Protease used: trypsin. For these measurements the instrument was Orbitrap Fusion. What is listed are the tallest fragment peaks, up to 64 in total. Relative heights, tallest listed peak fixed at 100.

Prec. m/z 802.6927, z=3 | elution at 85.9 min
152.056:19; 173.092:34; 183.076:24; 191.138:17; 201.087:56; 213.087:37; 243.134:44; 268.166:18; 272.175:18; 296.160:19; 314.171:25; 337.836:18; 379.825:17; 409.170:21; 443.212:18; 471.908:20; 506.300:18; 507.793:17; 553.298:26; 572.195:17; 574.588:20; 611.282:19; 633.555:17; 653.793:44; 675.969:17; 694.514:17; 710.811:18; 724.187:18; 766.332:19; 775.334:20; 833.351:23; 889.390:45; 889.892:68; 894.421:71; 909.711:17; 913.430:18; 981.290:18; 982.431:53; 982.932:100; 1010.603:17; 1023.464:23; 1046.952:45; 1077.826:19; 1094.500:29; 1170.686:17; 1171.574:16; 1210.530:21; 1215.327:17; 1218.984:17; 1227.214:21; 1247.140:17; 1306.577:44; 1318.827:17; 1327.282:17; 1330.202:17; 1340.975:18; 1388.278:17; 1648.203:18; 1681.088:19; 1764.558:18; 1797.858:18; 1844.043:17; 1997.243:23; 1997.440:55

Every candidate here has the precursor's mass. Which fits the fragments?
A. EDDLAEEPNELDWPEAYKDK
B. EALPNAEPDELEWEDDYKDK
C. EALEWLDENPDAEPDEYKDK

EALEWLDENPDAEPDEYKDK, labeled C.

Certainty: secure, 99%
Marked peaks: 173.09 [a2] | 183.08 [b2-H2O] | 201.09 [b2] | 296.16 [b3-H2O] | 314.17 [b3] | 443.21 [b4] | 553.30 [y4] | 611.28 [b5-H2O] | 653.79 [y11^2+] | 710.81 [y12^2+] | 766.33 [y13-H2O^2+] | 775.33 [y13^2+] | 889.39 [y15^2+] | 889.89 [y15^2+ M+1] | 894.42 [y7] | 982.43 [y16^2+] | 982.93 [y16^2+ M+1] | 1023.46 [y8] | 1046.95 [y17^2+] | 1094.50 [y9] | 1306.58 [y11]